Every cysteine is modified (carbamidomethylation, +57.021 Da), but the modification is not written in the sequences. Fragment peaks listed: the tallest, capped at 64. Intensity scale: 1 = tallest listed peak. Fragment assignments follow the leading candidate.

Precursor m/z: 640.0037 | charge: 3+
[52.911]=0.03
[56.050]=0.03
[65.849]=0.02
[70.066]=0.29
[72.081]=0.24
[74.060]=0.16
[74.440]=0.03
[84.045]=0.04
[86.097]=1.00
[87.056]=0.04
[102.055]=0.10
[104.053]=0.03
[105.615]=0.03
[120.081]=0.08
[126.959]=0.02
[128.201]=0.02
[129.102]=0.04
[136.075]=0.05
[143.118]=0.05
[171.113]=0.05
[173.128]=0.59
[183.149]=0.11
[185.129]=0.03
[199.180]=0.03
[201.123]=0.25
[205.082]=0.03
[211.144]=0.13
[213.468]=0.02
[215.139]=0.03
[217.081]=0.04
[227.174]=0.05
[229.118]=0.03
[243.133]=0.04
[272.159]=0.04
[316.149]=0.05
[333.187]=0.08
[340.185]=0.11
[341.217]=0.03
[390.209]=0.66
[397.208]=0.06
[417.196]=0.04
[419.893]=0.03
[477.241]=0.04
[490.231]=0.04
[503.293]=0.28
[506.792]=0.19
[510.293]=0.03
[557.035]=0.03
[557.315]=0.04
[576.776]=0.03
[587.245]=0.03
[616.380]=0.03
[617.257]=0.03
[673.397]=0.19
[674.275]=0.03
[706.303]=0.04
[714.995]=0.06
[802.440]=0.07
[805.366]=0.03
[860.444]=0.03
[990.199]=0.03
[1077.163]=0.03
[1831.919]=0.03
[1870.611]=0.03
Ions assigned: y3 +GTR (333.187), y4 +G (390.209), y5 +L (503.293), y6 +L (616.380), y7 +G (673.397), y8 +E (802.440), y10^2 +PL (506.792), y11^2 +T (557.315), b2 +SI (201.123), b3 +D (316.149), b4 +T (417.196), b8 (805.366), b6-H2O (617.257), b7-H2O (674.275), a2 (173.128), int. GL-CO (143.118), int. GL (171.113), int. PL-CO (183.149), int. LL-CO (199.180), int. PL (211.144), int. LT (215.139), int. DT (217.081), int. LL (227.174), int. ID (229.118), int. LE (243.133), int. GLT (272.159), int. PLE (340.185), int. GLLG (341.217), int. PLEG (397.208), int. PLEGL (510.293), immonium P (70.066), immonium T (74.060), immonium E-H2O (84.045), immonium L/I (86.097), immonium E (102.055), immonium M (104.053)
Best hit: SIDTSMGLTPLEGLLGGTR (almost certain)
Mods: none
Molecular formula: C81H140N22O29S
Theoretical neutral mass: 1916.9877 Da
Intensity explained: 82%
Order not fixed by the main ion series: S1-I2, S5-L8, P10-L11, G17-R19

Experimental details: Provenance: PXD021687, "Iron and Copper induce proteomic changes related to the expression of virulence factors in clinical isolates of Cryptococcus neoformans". Species of origin: Cryptococcus neoformans VNI. Sample details: strain: clinical isolate 2807 (VNI); material: cytoplasmic protein extract of yeast cells; medium: minimal medium. For digestion, trypsin was used. Run on Q Exactive HF.